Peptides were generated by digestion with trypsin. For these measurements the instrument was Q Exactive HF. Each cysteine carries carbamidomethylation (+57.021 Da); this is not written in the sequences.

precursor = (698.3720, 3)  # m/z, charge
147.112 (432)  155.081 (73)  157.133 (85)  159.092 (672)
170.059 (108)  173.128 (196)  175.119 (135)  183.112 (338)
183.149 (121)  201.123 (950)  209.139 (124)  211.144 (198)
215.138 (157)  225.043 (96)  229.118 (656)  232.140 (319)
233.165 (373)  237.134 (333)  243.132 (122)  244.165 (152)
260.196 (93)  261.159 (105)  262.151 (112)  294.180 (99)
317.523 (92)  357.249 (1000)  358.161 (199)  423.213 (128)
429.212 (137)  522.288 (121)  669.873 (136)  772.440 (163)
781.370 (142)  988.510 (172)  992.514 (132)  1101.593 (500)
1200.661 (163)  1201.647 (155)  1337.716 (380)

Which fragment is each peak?
mz,ion
147.112,y_1
260.196,y_2
357.249,y_3
772.440,y_7
988.510,y_9
1101.593,y_10
1200.661,y_11
1337.716,y_12
229.118,b_2
992.514,b_8
201.123,a_2
183.149,int(PL-CO)
209.139,int(VH-CO)
211.144,int(PL)
215.138,int(LE-CO)
237.134,int(VH)
243.132,int(LE)
358.161,int(DLE)
423.213,int(WVH)
429.212,int(LEW)
159.092,Imm-W

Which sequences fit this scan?
IDLEWVHVLSEGWATPLK
Probability: 0.99

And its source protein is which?
sulfate adenylyltransferase (LOC547634, I1LDY8), residues 88 to 105; it is shared, with other genes numbering 1.

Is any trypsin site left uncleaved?
None were missed.